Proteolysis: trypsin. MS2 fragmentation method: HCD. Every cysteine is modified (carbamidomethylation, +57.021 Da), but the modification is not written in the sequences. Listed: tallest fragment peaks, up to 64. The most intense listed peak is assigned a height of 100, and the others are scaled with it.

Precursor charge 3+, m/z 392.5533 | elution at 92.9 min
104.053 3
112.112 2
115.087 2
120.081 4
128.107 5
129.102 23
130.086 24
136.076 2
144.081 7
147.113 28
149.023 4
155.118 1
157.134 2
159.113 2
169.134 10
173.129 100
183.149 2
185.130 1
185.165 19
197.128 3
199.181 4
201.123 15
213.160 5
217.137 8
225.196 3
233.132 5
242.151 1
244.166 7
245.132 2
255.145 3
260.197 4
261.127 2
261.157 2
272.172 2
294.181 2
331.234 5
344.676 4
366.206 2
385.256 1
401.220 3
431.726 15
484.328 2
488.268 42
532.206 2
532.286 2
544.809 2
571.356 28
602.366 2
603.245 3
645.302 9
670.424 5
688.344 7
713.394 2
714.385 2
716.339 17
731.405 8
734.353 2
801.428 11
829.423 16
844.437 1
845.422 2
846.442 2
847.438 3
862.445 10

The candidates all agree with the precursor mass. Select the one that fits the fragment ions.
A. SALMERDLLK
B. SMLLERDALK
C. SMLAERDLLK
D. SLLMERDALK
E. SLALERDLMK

Option D. Tally of matched b and y ions: 5 for A, 8 for B, 5 for C, 12 for D and 4 for E.

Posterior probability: 0.99
Annotation: 104.053 -> imm M | 129.102 -> y1-H2O | 130.086 -> y1-NH3 | 147.113 -> y1 | 157.134 -> internal-AL-CO | 173.129 -> a2 | 185.130 -> internal-AL | 201.123 -> b2 | 217.137 -> internal-LM-CO | 245.132 -> internal-LM | 260.197 -> y2 | 331.234 -> y3 | 366.206 -> y6++ | 431.726 -> y7++ | 488.268 -> y8++ | 544.809 -> y9++ | 602.366 -> y5 | 713.394 -> y6-H2O | 714.385 -> y6-NH3 | 731.405 -> y6 | 844.437 -> y7-H2O | 845.422 -> b7 | 862.445 -> y7